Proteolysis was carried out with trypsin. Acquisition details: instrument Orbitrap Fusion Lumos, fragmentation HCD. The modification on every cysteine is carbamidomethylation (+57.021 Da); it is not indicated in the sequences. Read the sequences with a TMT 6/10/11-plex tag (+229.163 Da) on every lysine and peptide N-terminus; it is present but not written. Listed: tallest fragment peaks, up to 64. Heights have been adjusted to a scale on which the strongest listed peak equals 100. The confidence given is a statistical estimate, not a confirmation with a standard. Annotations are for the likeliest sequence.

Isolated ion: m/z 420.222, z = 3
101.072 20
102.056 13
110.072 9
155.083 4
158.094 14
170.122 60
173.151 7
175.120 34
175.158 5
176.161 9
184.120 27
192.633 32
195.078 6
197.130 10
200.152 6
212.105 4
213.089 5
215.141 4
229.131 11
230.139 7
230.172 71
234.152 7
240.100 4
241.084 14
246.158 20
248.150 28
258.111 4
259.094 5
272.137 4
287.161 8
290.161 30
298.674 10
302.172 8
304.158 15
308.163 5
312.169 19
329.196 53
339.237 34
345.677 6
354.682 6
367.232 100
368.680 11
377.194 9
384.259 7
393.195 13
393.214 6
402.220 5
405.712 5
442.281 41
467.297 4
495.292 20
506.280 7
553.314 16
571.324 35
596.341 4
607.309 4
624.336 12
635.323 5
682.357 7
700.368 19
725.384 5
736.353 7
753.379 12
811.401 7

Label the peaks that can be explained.
101.072 is immonium Q; 102.056 is immonium E; 110.072 is immonium H; 158.094 is y1-NH3; 175.120 is y1; 184.120 is b1^2+; 229.131 is y2-NH3; 230.172 is tag ion; 246.158 is y2; 248.150 is b2^2+; 304.158 is b3-NH3^2+; 329.196 is y3-CH4SO; 339.237 is a1; 367.232 is b1; 368.680 is b4-NH3^2+; 377.194 is b4^2+; 393.195 is y3; 442.281 is y4-CH4SO; 467.297 is a2; 495.292 is b2; 506.280 is y4; 571.324 is y5-CH4SO; 596.341 is a3; 607.309 is b3-NH3; 624.336 is b3; 635.323 is y5; 700.368 is y6-CH4SO; 725.384 is a4; 736.353 is b4-NH3; 753.379 is b4

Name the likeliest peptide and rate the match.
HQEEIM(ox)AR
Estimated probability: 99%
Other contenders: none in contention